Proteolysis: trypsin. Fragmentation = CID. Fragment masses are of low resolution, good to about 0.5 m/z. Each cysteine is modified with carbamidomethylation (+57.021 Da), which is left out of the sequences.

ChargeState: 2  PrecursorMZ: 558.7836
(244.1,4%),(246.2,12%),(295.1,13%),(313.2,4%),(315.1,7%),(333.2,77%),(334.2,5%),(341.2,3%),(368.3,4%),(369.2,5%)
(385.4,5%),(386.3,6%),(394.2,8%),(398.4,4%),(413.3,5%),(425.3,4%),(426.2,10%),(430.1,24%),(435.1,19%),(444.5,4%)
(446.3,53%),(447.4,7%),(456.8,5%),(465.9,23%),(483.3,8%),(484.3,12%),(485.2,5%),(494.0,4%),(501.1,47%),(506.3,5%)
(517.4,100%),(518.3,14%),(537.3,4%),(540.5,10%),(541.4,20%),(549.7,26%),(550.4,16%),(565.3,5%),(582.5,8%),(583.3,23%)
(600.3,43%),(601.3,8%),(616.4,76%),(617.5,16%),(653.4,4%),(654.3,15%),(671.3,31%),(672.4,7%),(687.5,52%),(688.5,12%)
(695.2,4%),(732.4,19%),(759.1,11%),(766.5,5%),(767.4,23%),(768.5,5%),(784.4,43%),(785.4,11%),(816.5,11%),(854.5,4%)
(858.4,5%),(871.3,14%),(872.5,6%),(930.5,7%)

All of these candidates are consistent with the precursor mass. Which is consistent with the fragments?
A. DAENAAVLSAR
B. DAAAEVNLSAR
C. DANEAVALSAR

Final answer: C, DANEAVALSAR.

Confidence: 99%
Peak assignments: y2 246.2, y3-18 315.1, y3 333.2, b4-17 413.3, b4 430.1, y4 446.3, y4 isotope 447.4, y9^2+ 465.9, b5-17 484.3, b5-17 isotope 485.2, b5 or y10^2+ 501.1, y5 517.4, y5 isotope 518.3, p-18^2+ 549.7, b6-17 583.3, b6 600.3, b6 isotope 601.3, y6 616.4, y6 isotope 617.5, b7-17 654.3, b7 671.3, b7 isotope 672.4, y7 687.5, y7 isotope 688.5, b8-18 766.5, b8-17 767.4, b8-17 isotope 768.5, b8 784.4, b8 isotope 785.4, y8 816.5, b9 871.3, b9 isotope 872.5, y9 930.5